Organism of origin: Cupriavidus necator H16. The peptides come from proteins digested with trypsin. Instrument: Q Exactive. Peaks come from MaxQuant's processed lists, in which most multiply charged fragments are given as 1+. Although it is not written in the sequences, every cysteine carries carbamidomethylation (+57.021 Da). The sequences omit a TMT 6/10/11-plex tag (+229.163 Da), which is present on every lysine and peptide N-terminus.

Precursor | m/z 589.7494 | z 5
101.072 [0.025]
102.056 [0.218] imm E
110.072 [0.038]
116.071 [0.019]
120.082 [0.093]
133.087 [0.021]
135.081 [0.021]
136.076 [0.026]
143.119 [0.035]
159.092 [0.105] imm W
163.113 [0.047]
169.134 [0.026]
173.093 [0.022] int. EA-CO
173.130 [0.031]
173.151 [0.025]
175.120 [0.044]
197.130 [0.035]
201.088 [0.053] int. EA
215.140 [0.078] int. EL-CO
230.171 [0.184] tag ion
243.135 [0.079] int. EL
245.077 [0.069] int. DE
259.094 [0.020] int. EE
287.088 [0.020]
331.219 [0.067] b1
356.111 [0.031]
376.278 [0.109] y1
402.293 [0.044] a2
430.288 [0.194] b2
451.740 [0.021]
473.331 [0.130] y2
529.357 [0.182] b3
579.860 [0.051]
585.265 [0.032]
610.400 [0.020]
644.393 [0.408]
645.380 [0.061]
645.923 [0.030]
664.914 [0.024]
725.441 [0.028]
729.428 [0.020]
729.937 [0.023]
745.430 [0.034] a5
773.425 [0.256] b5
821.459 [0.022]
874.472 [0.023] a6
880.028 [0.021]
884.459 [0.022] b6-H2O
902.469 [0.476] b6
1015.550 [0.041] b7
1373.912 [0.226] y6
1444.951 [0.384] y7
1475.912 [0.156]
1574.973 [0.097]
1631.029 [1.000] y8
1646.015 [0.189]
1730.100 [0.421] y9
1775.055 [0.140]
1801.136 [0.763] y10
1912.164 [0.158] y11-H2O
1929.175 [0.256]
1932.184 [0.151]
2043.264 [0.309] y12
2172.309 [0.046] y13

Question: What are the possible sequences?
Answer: TVVDEELEAVWAGKKEPK - 99%

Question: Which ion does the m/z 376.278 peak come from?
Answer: It is y1 at m/z 376.278: the last residue (K), charge 1+.